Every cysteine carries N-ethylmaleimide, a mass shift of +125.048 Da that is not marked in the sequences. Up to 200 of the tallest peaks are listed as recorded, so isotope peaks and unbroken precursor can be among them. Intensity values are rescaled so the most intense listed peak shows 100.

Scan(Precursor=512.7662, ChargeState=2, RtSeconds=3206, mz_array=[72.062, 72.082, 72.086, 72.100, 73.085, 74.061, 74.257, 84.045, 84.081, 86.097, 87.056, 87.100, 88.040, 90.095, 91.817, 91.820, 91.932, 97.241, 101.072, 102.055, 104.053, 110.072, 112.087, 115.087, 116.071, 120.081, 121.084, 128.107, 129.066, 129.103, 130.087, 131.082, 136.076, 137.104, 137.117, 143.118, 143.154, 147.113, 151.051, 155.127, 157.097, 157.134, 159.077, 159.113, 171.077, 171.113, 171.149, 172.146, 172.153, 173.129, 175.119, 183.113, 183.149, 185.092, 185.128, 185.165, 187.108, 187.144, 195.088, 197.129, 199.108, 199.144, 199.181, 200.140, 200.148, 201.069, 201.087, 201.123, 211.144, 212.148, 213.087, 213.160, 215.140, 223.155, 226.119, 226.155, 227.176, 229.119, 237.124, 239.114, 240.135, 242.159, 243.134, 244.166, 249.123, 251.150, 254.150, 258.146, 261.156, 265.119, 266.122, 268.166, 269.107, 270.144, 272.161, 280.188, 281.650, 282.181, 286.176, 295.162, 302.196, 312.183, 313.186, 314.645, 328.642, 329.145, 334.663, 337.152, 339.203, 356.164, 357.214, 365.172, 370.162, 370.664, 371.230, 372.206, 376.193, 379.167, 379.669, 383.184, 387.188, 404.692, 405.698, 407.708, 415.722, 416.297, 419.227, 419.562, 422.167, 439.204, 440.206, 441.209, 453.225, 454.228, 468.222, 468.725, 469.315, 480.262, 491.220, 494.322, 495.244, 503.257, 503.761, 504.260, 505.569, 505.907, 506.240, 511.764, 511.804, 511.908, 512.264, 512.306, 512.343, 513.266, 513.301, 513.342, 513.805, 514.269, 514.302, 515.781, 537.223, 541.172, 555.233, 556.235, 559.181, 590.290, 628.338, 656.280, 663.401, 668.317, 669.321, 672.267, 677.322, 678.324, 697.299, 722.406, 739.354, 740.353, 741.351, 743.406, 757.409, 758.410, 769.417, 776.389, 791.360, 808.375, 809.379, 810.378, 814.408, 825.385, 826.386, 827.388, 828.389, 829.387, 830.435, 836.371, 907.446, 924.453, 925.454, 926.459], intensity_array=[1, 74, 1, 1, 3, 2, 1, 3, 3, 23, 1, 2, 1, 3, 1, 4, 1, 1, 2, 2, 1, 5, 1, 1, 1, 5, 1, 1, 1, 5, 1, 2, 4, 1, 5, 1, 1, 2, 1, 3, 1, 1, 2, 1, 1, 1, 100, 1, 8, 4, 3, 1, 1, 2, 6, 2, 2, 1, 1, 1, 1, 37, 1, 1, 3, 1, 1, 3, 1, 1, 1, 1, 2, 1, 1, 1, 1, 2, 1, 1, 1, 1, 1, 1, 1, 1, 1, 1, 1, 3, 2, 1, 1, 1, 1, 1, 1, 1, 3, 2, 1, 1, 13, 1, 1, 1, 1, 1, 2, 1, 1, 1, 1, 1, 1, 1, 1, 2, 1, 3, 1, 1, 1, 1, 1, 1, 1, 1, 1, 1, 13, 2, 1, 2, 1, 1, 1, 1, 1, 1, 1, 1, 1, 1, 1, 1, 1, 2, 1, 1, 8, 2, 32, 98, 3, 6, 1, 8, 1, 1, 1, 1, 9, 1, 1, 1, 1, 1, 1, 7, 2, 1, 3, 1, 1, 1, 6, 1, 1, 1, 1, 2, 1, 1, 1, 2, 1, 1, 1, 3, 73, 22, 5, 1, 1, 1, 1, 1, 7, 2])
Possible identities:
1. VVSAIDGCK(+8): secure
Modified residues: a heavy SILAC label on K9
Formula: C37[13C]6H73N9[15N]2O15S
Calculated monoisotopic mass: 1023.5150 Da
Precursor error: +2.7 ppm
Share of listed intensity explained: 58%
Bonds covered: 8 of 8
Order not shown by the fragments: none
Peak annotations:
  72.082 imm V
  73.085 imm V iso1
  86.097 imm L/I
  87.100 imm L/I iso1
  88.040 imm D
  131.082 internal SA-CO
  137.117 y1-H2O
  155.127 y1
  157.134 internal AI-CO
  159.077 internal SA
  159.113 internal VS-CO
  171.149 a2
  172.153 a2 iso1
  185.128 internal AI
  187.108 internal VS
  199.144 b2
  200.148 b2 iso1
  201.123 internal ID-CO
  229.119 internal ID
  240.135 internal VSA-H2O
  254.150 internal SAI-H2O
  258.146 internal VSA
  268.166 b3-H2O
  272.161 internal SAI
  286.176 b3
  334.663 y5++
  339.203 b4-H2O
  357.214 b4
  365.172 y2-H2O
  371.230 internal VSAI
  383.184 y2
  387.188 internal SAID
  404.692 y7-H2O++
  440.206 y3
  441.209 y3 iso1
  454.228 y8-H2O++
  503.761 parent-H2O++
  504.260 parent-H2O++ iso1
  537.223 y4-H2O
  555.233 y4
  556.235 y4 iso1
  668.317 y5
  669.321 y5 iso1
  739.354 y6
  740.353 y6 iso1
  741.351 y6 iso2
  808.375 y7-H2O
  809.379 y7-H2O iso1
  826.386 y7
  827.388 y7 iso1
  828.389 y7 iso2
  829.387 y7 iso3
  907.446 y8-H2O
  925.454 y8
  926.459 y8 iso1

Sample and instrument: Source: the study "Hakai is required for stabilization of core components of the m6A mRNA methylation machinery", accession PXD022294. Organism: Drosophila melanogaster. S2R+ cells depleted by dsRNA over 6 days, MG132 for 6 h before RIPA lysis; SILAC heavy/light lysates mixed 1:1, in-gel trypsin digestion, C18 StageTips; LC-MS/MS on Q Exactive Plus, MaxQuant quantification. Proteolysis: trypsin. Spectra were recorded on Q Exactive Plus using HCD fragmentation.